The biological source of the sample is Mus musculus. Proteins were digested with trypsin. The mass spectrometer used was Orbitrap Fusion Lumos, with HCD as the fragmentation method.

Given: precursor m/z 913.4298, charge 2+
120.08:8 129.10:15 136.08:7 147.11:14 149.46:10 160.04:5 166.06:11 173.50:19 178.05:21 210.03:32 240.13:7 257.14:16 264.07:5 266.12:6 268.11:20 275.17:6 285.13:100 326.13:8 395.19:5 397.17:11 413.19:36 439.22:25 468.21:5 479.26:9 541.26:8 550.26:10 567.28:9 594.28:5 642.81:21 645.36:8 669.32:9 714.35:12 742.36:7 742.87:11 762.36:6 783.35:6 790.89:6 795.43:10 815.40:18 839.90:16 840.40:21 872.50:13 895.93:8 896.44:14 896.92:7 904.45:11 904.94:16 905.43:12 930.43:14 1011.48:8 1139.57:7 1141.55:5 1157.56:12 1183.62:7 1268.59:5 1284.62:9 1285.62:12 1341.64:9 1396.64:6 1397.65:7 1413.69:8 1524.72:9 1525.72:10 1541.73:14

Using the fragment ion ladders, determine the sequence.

The neutral mass of the precursor (m/z 913.4298, 2+) is 1824.845 Da.

Beginning at water plus a proton (19.018), read the y ions from the C-terminus:
y1 147.11: +128.09 = K
y3 439.22: +292.11 = a gap that could be E + Y
y4 567.28: +128.06 = Q
y5 714.35: +147.07 = F
y6 815.40: +101.05 = T
y7 930.43: +115.03 = D
y9 1157.56: +227.13 = a gap that could be A + R, or L/I + N, or Q + V
y10 1285.62: +128.06 = Q
y11 1413.69: +128.07 = Q
y12 1541.73: +128.04 = Q
Delta (MH+ - last y): 284.12 = a gap that could be F + H

b series, read from the N-terminus, starting from a proton (1.007):
b2 285.13: +284.12 = a gap that could be F + H
b3 413.19: +128.06 = Q
b4 541.26: +128.07 = Q
b5 669.32: +128.06 = Q
b6 783.35: +114.03 = N
b7 896.44: +113.09 = L/I
b8 1011.48: +115.04 = D

What the steps support is [284.12 Da]QQQNLDTFQ[292.11 Da]K; they leave the rest open. Mass does not tell L from I, so L stands for either.

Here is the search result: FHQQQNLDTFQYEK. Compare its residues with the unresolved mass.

- FH: calculated 284.127, observed 284.12
- YE: calculated 292.106, observed 292.11
Calculated mass 1824.843 Da; observed 1824.845 Da.

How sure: confident
Peak assignments: F immonium = 120.08, y1-H2O = 129.10, Y immonium = 136.08, y1 = 147.11, a2 = 257.14, HQ internal = 266.12, b2 = 285.13, b3-H2O = 395.19, b3 = 413.19, y3 = 439.22, b4 = 541.26, y4-NH3 = 550.26, y4 = 567.28, b5 = 669.32, y5 = 714.35, y12-H2O²⁺ = 762.36, b6 = 783.35, y6 = 815.40, y13²⁺ = 839.90, y13²⁺ isotope = 840.40, b7 = 896.44, precursor-NH3²⁺ = 904.94, y7 = 930.43, b8 = 1011.48, y9 = 1157.56, y10-NH3 = 1268.59, y10 = 1285.62, y11-NH3 = 1396.64, y11 = 1413.69, y12-NH3 = 1524.72, y12-NH3 isotope = 1525.72, y12 = 1541.73